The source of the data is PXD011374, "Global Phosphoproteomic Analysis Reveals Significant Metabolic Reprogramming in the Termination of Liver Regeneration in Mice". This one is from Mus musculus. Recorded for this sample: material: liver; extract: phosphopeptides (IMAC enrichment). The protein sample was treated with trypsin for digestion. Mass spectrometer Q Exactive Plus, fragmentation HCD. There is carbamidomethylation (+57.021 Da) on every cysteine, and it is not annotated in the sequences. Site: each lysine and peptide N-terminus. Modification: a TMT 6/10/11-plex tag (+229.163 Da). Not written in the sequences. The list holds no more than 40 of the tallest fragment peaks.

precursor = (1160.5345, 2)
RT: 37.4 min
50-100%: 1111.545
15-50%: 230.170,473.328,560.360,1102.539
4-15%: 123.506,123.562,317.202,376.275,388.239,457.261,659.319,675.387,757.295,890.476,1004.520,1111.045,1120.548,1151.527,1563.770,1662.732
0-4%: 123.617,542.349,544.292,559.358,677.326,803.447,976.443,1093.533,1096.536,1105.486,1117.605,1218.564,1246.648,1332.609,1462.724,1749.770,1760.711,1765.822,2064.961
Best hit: SAS(ph)SDTSEELNSQDSPK
How sure: 0.98
Mods: phosphorylation on S3
Monoisotopic mass: 2319.0521 Da
Mass error: +1.0 ppm
Cleavages seen: 14 of 16
Annotation: intact tag = 230.170, b1 = 317.202, y1 = 376.275, b2 = 388.239, b3-H3PO4 = 457.261, y2 = 473.328, y3-H2O = 542.349, b4-H3PO4 = 544.292, y3 = 560.360, b5-H3PO4 = 659.319, y4 = 675.387, b5 = 757.295, y5 = 803.447, y6 = 890.476, b8-H3PO4 = 976.443, y7 = 1004.520, b9-H3PO4 = 1105.486, prec-H3PO4++ = 1111.545, y8 = 1117.605, prec-H2O++ = 1151.527, b10-H3PO4 = 1218.564, y9 = 1246.648, b11-H3PO4 = 1332.609, y11 = 1462.724, y12 = 1563.770, b14-H3PO4 = 1662.732, b15-H3PO4 = 1749.770, b14 = 1760.711, y14 = 1765.822